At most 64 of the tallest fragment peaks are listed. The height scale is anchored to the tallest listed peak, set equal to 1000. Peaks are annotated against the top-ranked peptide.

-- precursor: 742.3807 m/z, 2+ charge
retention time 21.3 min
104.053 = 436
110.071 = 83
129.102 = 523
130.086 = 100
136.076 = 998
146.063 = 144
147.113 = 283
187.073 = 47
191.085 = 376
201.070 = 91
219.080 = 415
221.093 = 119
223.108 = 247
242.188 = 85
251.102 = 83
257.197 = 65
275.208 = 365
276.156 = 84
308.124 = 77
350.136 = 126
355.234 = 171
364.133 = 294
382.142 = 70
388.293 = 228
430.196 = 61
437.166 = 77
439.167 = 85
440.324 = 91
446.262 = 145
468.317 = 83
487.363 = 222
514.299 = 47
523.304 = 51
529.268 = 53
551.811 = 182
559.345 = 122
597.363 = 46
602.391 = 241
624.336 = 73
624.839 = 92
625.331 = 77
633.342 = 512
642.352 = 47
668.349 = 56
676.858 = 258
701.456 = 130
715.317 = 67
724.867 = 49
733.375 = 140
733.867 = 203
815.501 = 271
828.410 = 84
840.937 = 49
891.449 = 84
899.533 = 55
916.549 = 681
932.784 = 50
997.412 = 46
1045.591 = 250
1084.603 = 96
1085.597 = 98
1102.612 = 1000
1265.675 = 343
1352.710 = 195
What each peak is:
* 147.113 = y1 +K
* 275.208 = y2 +K
* 388.293 = y3 +I
* 487.363 = y4 +V
* 602.391 = y5 +D
* 701.456 = y6 +V
* 815.501 = y7 +N
* 916.549 = y8 +T
* 1045.591 = y9 +E
* 523.304 = y9 2+
* 1102.612 = y10 +G
* 551.811 = y10 2+
* 1265.675 = y11 +Y
* 633.342 = y11 2+
* 1352.710 = y12 +S
* 676.858 = y12 2+
* 219.080 = b2 +MS
* 382.142 = b3 +Y
* 439.167 = b4 +G
* 129.102 = y1-H2O
* 130.086 = y1-NH3
* 257.197 = y2-H2O
* 514.299 = y9-H2O 2+
* 1084.603 = y10-H2O
* 1085.597 = y10-NH3
* 624.336 = y11-H2O 2+
* 668.349 = y12-NH3 2+
* 201.070 = b2-H2O
* 364.133 = b3-H2O
* 191.085 = a2
* 733.375 = parent-H2O 2+
* 733.867 = parent-NH3 2+
* 187.073 = internal GE
* 221.093 = internal YG
* 223.108 = internal SY-CO
* 242.188 = internal IK
* 251.102 = internal SY
* 308.124 = internal SYG
* 350.136 = internal YGE
* 430.196 = internal TNVD
* 437.166 = internal SYGE
* 104.053 = M immonium
* 136.076 = Y immonium
* 624.839 = y11-H2O 2+ M+1
Candidates, best first: {"MSYGETNVDVIKK": "50%", "MSYGETNVDVLKK": "50%"}
I/L variants: identical fragment masses.

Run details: Organisms in this study: Nitratidesulfovibrio vulgaris str. Hildenborough and Methanococcus maripaludis S2. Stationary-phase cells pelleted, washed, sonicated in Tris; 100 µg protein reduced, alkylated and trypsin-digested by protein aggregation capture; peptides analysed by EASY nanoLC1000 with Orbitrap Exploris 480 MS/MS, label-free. Experimental condition: treatment: monoculture; material: whole cells; medium: CCMA medium, anaerobic, 37 °C; time: stationary phase. Peptides were produced with trypsin as the protease. Tandem mass spectra were obtained on Orbitrap Exploris 480 by means of HCD fragmentation.